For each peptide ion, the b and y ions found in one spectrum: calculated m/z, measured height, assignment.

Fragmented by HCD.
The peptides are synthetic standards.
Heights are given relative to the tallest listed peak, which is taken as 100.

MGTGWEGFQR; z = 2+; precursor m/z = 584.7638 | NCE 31
175.119[19] = y1;189.069[30] = b2;290.117[17] = b3;303.178[11] = y2;347.138[4] = b4;411.698[7] = y6 2+;
440.209[2] = y7 2+;450.246[9] = y3;490.733[4] = y8 2+;507.267[97] = y4;519.244[2] = y9 2+;533.218[4] = b5;
636.310[100] = y5;662.260[2] = b6;822.389[43] = y6;879.411[69] = y7;980.458[20] = y8;1037.480[47] = y9

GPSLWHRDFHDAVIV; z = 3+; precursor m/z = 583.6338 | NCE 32
118.086[17] = y1;155.081[2] = b2;231.170[13] = y2;242.114[3] = b3;355.198[1] = b4;541.277[1] = b5;
617.299[9] = b10 2+;674.813[55] = b11 2+;678.336[2] = b6;710.331[100] = b12 2+;759.865[52] = b13 2+;816.408[5] = b14 2+;
834.437[2] = b7;949.464[5] = b8;1096.532[3] = b9

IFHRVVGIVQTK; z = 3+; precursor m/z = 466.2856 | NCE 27
147.113[4] = y1;248.160[8] = y2;261.160[6] = b2;277.664[3] = b4 2+;327.198[6] = b5 2+;376.219[4] = y3;
376.732[6] = b6 2+;398.219[2] = b3;405.243[4] = b7 2+;461.785[3] = b8 2+;475.287[8] = y4;500.319[8] = y9 2+;
511.319[2] = b9 2+;554.320[2] = b4;568.849[100] = y10 2+;575.348[2] = b10 2+;588.372[2] = y5;642.383[71] = y11 2+;
645.393[14] = y6;653.388[3] = b5;744.461[3] = y7;809.478[4] = b7;922.562[2] = b8;1021.631[1] = b9

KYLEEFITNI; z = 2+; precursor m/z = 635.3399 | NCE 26
132.102[37] = y1;246.145[42] = y2;347.193[32] = y3;534.292[15] = b4;663.335[26] = b5;810.403[77] = b6;
923.487[100] = b7;1024.535[63] = b8;1138.578[35] = b9

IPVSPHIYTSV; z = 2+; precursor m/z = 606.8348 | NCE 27
118.086[7] = y1;205.118[28] = y2;211.144[17] = b2;306.166[11] = y3;310.213[4] = b3;316.182[9] = b6 2+;
372.724[7] = b7 2+;397.245[4] = b4;454.255[9] = b8 2+;469.229[10] = y4;501.766[1] = y9 2+;504.779[12] = b9 2+;
548.295[5] = b10 2+;550.293[100] = y10 2+;582.313[3] = y5;631.356[26] = b6;719.372[8] = y6;744.440[14] = b7;
816.425[14] = y7;903.457[26] = y8;907.504[12] = b8;1002.525[28] = y9;1008.551[9] = b9;1095.583[4] = b10;
1099.578[25] = y10

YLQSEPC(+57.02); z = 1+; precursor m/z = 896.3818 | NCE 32
179.048[16] = y1;276.101[100] = y2;277.155[12] = b2;405.213[12] = b3;492.245[3] = b4;621.288[2] = b5

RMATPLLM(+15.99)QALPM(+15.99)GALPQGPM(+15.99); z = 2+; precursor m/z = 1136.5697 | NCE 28
166.053[1] = y1;263.106[16] = y2;320.127[25] = y3;359.186[1] = b3;448.186[2] = y4;460.234[6] = b4;
545.239[100] = y5;658.323[8] = y6;670.370[3] = b6;772.393[1] = b14 2+;783.455[4] = b7;786.381[1] = y8;
807.912[3] = b15 2+;864.454[3] = b16 2+;930.490[2] = b8;1005.520[2] = b19 2+;1030.470[24] = y10;1058.549[2] = b9;
1129.586[4] = b10;1143.554[2] = y11;1242.670[32] = b11;1486.758[1] = b13;1614.816[4] = b15;1727.901[24] = b16;
1953.012[2] = b18

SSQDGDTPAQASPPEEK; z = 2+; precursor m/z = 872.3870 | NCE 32
147.113[2] = y1;175.071[3] = b2;276.155[5] = y2;303.130[2] = b3;405.198[1] = y3;418.157[6] = b4;
475.178[2] = b5;502.251[13] = y4;527.264[3] = y10 2+;577.788[2] = y11 2+;590.205[4] = b6;599.304[100] = y5;
686.336[25] = y6;691.253[7] = b7;757.373[13] = y7;785.355[1] = y15 2+;859.343[2] = b9;885.431[5] = y8;
956.468[4] = y9;987.401[1] = b10;1053.521[40] = y10;1058.438[2] = b11;1145.471[2] = b12;1154.569[9] = y11;
1269.596[3] = y12;1326.617[6] = y13;1441.644[6] = y14

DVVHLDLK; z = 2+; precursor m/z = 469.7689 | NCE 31
147.113[77] = y1;215.103[47] = b2;226.119[23] = b4 2+;260.197[100] = y2;313.187[22] = y5 2+;362.721[26] = y6 2+;
375.224[16] = y3;396.716[4] = b7 2+;451.230[29] = b4;488.308[28] = y4;564.314[15] = b5;625.367[54] = y5;
679.341[58] = b6;724.435[42] = y6;792.425[8] = b7